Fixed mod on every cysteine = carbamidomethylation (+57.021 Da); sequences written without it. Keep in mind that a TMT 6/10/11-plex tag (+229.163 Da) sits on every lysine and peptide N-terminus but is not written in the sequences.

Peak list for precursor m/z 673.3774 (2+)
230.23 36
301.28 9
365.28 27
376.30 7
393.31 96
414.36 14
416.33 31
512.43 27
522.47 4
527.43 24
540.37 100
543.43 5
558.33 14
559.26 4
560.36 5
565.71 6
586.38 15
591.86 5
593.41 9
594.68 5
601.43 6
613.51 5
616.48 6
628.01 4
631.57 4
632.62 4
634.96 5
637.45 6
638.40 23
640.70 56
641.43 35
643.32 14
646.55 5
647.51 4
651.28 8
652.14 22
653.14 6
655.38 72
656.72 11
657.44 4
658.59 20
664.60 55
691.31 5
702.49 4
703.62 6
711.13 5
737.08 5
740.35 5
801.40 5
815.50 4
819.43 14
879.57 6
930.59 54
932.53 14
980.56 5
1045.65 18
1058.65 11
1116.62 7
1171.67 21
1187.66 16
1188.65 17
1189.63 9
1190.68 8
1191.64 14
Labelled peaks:
y3 416.33
y5 691.31
y6 819.43
y7 932.53
y8 1045.65
b1 301.28
b2 414.36
b3 527.43
b4 655.38
b5 815.50
b6 930.59
b7 1058.65
b8 1171.67
y6-H2O 801.40
b4-H2O 637.45
b4-NH3 638.40
precursor-H2O^2+ 664.60
Putative peptide: ALIQCDQLR
Match confidence: confident
Mods: only the fixed ones | Elemental formula: C54[13C]4H101N16[15N]O17S | Calculated monoisotopic mass: 1344.7387 Da | Precursor mass error: +1.2 ppm | Matched intensity: 36% | Precursor neutral mass: 1344.740 Da | Residues the ladder does not order: none

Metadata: The sample under study is from Homo sapiens. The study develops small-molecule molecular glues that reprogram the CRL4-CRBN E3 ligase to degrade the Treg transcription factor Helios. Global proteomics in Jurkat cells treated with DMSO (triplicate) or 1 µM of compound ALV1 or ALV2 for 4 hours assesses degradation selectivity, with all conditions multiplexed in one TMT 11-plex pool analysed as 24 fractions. The sample was digested using trypsin. Setup: Orbitrap Fusion Lumos, CID. The fragment scans are low resolution (about ±0.5 m/z).